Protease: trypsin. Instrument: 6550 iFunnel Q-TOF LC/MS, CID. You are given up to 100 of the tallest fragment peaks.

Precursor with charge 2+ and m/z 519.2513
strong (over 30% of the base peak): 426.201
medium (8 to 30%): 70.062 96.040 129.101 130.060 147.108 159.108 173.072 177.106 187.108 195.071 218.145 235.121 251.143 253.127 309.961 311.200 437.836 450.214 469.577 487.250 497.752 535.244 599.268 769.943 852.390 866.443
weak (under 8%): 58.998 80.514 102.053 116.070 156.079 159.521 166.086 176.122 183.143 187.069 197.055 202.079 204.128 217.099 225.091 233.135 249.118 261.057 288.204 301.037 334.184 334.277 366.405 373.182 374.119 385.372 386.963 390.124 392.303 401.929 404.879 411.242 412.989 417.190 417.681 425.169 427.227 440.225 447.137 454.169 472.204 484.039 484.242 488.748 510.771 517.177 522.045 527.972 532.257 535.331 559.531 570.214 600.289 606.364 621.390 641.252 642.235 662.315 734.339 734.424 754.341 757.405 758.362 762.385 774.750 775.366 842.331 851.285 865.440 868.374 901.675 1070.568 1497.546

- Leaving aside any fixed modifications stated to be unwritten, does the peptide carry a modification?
  No reportable modification.

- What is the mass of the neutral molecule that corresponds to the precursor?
  The value is 1036.488 Da, the product of (m/z − 1.00728) and 2.

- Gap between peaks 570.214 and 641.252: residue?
  The residue matching the gap of 71.038 is alanine (A), residue mass 71.037.

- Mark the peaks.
  m/z 156.079: y1 +H
m/z 253.127: y2 +P
m/z 570.214: y5 +SDD
m/z 641.252: y6 +A
m/z 754.341: y7 +L
m/z 426.201: y8^2 +P
m/z 187.108: b2 +SV
m/z 235.121: y2-H2O
m/z 417.190: y8-H2O^2
m/z 484.242: int PLASD
m/z 599.268: int PLASDD

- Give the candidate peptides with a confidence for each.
  SVPLASDDPH 99%

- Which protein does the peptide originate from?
  Sucrose synthase (L484_011123, W9QMM2, Morus notabilis), residues 705 to 714.

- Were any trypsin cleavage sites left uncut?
  It has none.